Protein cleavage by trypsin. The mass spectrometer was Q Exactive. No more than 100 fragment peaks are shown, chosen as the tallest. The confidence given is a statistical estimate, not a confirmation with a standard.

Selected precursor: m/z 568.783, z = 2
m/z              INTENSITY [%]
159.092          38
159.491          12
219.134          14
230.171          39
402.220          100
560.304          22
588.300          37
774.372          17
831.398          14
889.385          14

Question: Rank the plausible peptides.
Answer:
  [TMT6plex]-GDWWGSTV, 90%

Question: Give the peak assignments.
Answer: {"159.092": "immonium W", "219.134": "y_2", "230.171": "tag ion", "402.220": "b_2", "560.304": "a_3", "588.300": "b_3", "774.372": "b_4", "831.398": "b_5"}

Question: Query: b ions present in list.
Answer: b2, b3, b4 and b5.

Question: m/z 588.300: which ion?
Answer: m/z 588.300 corresponds to b_3, i.e. the first 3 residues (GDW), charge 1+.

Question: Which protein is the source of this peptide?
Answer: pancreatic elastase (cela1.6, Q6AZC0), residues 190 to 197.

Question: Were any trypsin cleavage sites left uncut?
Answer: Count: 0.